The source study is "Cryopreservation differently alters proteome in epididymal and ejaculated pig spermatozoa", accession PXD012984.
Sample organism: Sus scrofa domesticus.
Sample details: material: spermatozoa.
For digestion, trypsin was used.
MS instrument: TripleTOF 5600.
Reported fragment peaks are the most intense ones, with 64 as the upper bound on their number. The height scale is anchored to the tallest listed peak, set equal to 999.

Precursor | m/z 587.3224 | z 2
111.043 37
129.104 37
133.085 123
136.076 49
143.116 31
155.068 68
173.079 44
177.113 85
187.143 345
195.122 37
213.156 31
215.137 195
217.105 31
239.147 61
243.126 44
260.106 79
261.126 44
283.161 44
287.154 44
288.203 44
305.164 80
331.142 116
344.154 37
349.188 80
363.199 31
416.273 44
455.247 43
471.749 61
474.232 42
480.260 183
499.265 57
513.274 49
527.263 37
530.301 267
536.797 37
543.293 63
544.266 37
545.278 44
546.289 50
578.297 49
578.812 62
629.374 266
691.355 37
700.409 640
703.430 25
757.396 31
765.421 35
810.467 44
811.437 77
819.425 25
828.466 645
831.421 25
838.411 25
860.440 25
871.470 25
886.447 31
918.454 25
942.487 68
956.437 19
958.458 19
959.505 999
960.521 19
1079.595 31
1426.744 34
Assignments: 288.203 y2; 530.301 y4; 629.374 y5; 700.409 y6; 828.466 y7; 959.505 y8; 480.260 y8^2; 536.797 y9^2; 215.137 b2; 474.232 b4; 545.278 b5; 886.447 b8; 513.274 y4-17; 811.437 y7-17; 942.487 y8-17; 471.749 y8-17^2; 527.263 b5-18; 187.143 a2; 578.812 p-17^2; 260.106 int MQ; 331.142 int MQA
Leading candidate: TIMQAVNQIR
Confidence in the match: very high, 99%
Chemical formula: C49H88N16O15S
Calculated mass: 1172.6336 Da
Error: -2.8 ppm
Matched intensity: 70%
Bond coverage: 7 of 9
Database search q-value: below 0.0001
Observed mass: 1172.630 Da
Stretches of unproven order: N7-Q8, I9-R10